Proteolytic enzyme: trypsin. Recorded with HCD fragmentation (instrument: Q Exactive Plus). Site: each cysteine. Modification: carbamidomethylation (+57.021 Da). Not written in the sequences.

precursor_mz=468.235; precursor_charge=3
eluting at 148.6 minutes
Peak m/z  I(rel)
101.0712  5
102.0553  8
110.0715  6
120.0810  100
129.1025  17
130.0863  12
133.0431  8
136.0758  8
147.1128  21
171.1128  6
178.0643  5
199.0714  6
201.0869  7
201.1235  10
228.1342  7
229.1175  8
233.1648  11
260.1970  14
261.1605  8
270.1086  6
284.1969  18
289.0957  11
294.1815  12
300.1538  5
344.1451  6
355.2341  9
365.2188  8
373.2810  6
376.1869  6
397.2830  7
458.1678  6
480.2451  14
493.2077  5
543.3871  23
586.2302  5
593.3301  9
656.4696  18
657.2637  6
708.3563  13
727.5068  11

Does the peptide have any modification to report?
No, there is none to report.

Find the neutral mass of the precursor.
A neutral mass of 1401.683 Da follows from (m/z − 1.00728) × 3.

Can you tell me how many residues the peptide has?
It has 12 residues.

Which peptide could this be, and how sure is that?
1) FLDTAFDLDAFK (confidence 0.99)

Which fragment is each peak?
120.0810 = F immonium; 129.1025 = y(1)-H2O; 130.0863 = y(1)-NH3; 147.1128 = y(1); 201.1235 = int(LD-CO); 229.1175 = int(LD); 233.1648 = a(2); 261.1605 = b(2); 294.1815 = y(2); 300.1538 = int(LDA); 344.1451 = int(DLD); 365.2188 = y(3); 376.1869 = b(3); 480.2451 = y(4); 593.3301 = y(5); 708.3563 = y(6)

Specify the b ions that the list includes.
b2 and b3.

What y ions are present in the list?
y1, y2, y3, y4, y5 and y6.